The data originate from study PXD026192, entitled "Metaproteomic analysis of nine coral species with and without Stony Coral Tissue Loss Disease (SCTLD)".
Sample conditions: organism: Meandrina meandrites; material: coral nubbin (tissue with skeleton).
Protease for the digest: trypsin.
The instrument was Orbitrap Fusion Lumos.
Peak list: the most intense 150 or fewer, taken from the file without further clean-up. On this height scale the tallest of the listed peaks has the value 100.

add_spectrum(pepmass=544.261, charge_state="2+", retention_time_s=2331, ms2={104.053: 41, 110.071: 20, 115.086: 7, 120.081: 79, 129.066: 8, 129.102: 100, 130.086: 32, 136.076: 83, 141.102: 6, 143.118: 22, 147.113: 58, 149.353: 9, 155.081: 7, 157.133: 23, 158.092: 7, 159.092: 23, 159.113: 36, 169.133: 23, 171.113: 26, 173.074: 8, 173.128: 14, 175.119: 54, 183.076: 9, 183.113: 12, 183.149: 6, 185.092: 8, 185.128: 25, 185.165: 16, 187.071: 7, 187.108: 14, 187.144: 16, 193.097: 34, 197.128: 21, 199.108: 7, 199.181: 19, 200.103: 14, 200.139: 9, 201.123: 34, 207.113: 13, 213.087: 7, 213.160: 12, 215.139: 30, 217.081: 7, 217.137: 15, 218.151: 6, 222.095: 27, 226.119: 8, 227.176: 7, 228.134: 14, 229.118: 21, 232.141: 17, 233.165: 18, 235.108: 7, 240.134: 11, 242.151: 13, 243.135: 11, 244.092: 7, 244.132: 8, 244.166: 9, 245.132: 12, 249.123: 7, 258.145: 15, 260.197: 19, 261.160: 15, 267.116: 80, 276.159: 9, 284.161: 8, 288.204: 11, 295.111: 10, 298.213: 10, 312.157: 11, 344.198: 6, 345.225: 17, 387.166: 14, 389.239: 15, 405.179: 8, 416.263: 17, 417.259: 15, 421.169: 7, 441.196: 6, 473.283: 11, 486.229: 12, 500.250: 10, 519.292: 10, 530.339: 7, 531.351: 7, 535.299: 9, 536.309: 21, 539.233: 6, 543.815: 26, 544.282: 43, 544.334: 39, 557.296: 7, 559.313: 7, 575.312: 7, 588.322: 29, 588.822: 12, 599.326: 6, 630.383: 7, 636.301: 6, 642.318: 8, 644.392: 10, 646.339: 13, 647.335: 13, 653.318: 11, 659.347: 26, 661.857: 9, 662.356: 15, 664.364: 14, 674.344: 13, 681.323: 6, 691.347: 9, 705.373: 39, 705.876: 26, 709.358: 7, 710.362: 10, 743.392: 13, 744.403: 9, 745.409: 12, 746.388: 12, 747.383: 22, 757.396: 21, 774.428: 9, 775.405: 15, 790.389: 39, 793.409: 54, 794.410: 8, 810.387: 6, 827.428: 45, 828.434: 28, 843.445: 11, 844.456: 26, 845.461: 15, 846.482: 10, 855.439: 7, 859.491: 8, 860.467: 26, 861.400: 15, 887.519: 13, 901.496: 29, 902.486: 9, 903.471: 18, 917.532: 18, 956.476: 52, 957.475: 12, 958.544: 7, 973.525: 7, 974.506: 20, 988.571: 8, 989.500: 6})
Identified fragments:
- 147.113: y1 +K
- 276.159: y2 +E
- 389.239: y3 +L
- 536.309: y4 +F
- 664.364: y5 +Q
- 793.409: y6 +E
- 956.476: y7 +Y
- 295.111: b2 +MY
- 129.102: y1-18
- 130.086: y1-17
- 258.145: y2-18
- 775.405: y6-18
- 267.116: a2
- 387.166: internal-EQF-18
- 405.179: internal-EQF
- 421.169: internal-YEQ
- 104.053: imm M
- 120.081: imm F
- 136.076: imm Y
- 794.410: y6 iso1
- 957.475: y7 iso1
First choice: MYEQFLEK
Probability correct: 99%
PTMs: none; Elemental formula: C50H74N10O15S; Calculated mass: 1086.5056 Da; Explained intensity: 28%; Bond coverage: 7 of 7; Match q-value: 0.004; Precursor neutral mass: 1086.507 Da; Stretches of unproven order: none